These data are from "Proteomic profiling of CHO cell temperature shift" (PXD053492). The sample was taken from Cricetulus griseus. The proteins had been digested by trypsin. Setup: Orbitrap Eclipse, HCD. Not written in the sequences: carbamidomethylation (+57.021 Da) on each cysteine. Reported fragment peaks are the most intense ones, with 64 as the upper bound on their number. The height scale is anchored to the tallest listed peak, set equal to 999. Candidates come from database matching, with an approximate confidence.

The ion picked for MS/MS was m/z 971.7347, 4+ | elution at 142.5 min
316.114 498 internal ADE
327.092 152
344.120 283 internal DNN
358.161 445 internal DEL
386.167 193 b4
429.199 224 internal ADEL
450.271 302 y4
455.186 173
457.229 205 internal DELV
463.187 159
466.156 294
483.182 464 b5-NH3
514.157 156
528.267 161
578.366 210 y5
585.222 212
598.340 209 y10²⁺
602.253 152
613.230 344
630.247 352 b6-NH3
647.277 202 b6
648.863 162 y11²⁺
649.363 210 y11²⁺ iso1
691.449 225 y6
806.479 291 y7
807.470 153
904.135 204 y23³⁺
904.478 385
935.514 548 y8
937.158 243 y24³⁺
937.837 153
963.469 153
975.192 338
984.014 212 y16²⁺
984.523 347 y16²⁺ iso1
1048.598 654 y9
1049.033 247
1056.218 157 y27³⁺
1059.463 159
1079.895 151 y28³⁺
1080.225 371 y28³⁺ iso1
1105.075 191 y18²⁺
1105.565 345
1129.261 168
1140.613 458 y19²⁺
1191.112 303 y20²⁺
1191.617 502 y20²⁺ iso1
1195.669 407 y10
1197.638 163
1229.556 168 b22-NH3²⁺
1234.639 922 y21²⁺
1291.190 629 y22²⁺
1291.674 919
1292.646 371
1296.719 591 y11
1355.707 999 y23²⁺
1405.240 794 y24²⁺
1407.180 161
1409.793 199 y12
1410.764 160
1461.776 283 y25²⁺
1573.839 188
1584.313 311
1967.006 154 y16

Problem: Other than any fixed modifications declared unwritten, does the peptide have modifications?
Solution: No, nothing to report.

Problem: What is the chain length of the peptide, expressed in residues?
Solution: 34 residues in total.

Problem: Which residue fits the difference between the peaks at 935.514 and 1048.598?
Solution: Measured gap 113.084 versus residue mass 113.084: a match to leucine or isoleucine (L/I).

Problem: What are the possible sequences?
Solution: GVDNNFADELVELSTALEHQEYITFLEDLKGFVK
Confidence: confident

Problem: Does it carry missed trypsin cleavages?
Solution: After K30; 1 in total.

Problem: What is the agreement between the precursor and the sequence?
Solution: The m/z should be 971.7374 in theory, so the error is -2.7 ppm.

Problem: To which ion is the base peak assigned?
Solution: The peak at m/z 1355.707 is y23²⁺: the last 23 residues (ELSTALEHQEYITFLEDLKGFVK), charge 2+.